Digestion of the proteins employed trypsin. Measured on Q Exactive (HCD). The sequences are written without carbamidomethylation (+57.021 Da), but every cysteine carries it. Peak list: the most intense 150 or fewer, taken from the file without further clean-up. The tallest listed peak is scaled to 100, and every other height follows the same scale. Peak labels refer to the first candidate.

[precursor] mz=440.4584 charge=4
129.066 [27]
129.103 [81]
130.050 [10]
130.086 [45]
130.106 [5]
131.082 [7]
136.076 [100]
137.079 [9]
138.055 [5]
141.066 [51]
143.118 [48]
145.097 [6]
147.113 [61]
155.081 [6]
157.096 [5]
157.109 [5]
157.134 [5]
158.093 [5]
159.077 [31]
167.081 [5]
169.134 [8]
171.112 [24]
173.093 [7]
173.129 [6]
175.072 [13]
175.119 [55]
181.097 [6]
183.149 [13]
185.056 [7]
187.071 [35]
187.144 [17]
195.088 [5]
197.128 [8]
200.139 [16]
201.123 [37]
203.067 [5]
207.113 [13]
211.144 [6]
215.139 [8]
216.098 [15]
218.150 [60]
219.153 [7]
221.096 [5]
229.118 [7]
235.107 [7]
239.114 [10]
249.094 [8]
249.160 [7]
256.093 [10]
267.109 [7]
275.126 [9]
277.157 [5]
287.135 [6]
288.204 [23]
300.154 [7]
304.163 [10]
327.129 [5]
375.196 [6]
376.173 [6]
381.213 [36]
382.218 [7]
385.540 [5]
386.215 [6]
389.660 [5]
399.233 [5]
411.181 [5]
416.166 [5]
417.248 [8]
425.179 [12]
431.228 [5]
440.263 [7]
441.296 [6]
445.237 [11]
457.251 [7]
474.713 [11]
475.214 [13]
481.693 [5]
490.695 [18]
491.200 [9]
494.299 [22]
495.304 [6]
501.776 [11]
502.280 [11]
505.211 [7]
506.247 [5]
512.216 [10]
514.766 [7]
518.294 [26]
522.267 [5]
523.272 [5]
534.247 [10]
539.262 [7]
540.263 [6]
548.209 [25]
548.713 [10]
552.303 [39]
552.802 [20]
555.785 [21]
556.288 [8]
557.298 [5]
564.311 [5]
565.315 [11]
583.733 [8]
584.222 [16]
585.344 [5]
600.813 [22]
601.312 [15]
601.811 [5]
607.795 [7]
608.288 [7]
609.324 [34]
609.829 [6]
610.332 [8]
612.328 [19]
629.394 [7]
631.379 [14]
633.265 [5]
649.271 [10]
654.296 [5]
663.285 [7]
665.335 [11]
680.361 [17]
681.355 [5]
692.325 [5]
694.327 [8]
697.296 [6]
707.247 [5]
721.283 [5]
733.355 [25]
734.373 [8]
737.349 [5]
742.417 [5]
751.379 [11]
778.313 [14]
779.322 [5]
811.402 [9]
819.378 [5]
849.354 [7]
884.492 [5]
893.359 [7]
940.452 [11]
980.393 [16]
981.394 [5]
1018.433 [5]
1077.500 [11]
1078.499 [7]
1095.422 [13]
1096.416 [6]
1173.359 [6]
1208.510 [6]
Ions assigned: 136.076 -> imm(Y), 129.103 -> y1-H2O, 147.113 -> y1, 218.150 -> y2, 143.118 -> a2, 130.086 -> y1-NH3, 201.123 -> y2-NH3, 381.213 -> y3, 609.324 -> y5, 171.112 -> b2, 494.299 -> y4, 680.361 -> y6, 200.139 -> y2-H2O, 475.214 -> b9 2+ iso1, 1077.500 -> y9, 474.713 -> b9 2+, 940.452 -> y8, 811.402 -> y7, 137.079 -> imm(Y) iso1, 610.332 -> y5 iso1, 219.153 -> y2 iso1, 382.218 -> y3 iso1, 300.154 -> internal ADL, 1078.499 -> y9 iso1, 495.304 -> y4 iso1, 376.173 -> internal THH, 633.265 -> b12 2+, 737.349 -> y13 2+, 819.378 -> b8, 130.106 -> y1-H2O iso1
Sequence: VADSATHHEMADLYAK
Assignment confidence: secure
Modifications: none; Calculated monoisotopic mass: 1757.8043 Da; Precursor error: +0.1 ppm; Intensity explained: 37%; Bonds covered: 11 of 15; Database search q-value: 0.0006; Peptide ends: one end was not made by the enzyme; Residues the ladder does not order: V1-A2, S4-H7